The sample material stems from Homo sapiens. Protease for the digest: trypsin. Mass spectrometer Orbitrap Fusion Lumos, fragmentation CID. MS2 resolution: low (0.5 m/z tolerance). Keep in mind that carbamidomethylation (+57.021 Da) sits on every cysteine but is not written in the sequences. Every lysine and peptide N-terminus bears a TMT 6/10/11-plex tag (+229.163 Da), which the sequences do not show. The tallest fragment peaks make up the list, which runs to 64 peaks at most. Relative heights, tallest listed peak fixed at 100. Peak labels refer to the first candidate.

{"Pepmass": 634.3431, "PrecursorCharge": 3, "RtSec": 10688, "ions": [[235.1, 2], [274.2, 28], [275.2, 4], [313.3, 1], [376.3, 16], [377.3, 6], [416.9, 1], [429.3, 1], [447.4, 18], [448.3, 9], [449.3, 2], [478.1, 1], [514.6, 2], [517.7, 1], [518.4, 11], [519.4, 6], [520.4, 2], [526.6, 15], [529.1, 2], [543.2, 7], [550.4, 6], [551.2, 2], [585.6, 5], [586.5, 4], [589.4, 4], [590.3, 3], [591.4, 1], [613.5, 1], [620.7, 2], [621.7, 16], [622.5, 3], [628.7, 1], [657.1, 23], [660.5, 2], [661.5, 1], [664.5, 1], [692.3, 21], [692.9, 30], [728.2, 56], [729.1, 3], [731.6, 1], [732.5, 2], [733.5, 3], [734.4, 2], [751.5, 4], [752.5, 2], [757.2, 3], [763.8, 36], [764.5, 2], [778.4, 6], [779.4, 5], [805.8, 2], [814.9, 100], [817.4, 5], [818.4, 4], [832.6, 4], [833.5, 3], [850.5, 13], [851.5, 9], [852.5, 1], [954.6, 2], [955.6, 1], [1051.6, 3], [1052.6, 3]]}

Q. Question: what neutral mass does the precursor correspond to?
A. M = (m/z − 1.00728) × 3 = 1900.007 Da.

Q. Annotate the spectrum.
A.
  274.2 y2 +VR
  518.4 y4 +ED
  817.4 y6 +WI
  1051.6 y8 +PH
  526.6 y8++
  751.5 b5
  850.5 b6 +V
  543.2 b8++ +PH
  692.3 b10++ +WI
  757.2 b11++ +E
  733.5 b5-H2O
  832.6 b6-H2O
  376.3 a2
  752.5 b5 iso1
  851.5 b6 iso1

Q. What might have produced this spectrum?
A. SSFLSVPHWIEDVR
Confidence: almost certain, 99%

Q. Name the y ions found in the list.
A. y2, y4, y6 and y8.